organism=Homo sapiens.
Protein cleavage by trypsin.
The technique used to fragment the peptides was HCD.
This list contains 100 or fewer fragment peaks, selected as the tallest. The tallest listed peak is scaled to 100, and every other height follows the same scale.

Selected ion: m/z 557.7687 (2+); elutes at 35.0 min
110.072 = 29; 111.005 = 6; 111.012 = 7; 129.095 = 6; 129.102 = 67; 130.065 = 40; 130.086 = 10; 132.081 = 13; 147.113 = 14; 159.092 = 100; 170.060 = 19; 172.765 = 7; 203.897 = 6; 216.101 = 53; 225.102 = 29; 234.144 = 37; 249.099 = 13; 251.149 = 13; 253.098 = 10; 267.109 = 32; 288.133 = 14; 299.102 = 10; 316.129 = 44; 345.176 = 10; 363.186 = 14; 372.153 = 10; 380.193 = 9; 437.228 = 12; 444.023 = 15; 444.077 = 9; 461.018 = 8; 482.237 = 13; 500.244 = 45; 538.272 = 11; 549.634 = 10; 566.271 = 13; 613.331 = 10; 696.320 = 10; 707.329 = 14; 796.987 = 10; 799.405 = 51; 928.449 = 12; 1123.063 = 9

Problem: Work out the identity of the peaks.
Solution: imm(W) (159.09), y1-18 (129.10), y6 (799.41), y4 (500.24), b2 (316.13), y2 (234.14), int. HE (267.11), imm(H) (110.07), y1 (147.11), y3 (363.19), a2 (288.13), int. EWLH (566.27), int. HE-18 (249.10), int. LH (251.15), y4-18 (482.24), int. WLH (437.23), y7 (928.45), y3-18 (345.18), y1-17 (130.09), y5 (613.33), int. LHE (380.19)

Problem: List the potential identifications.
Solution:
1. WEWLHESK (99%)

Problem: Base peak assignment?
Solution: The ion imm(W) accounts for m/z 159.092: the immonium ion of tryptophan.

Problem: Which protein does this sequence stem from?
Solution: Aurora kinase A- and ninein-interacting protein (AUNIP, Q9H7T9), residues 198 to 205.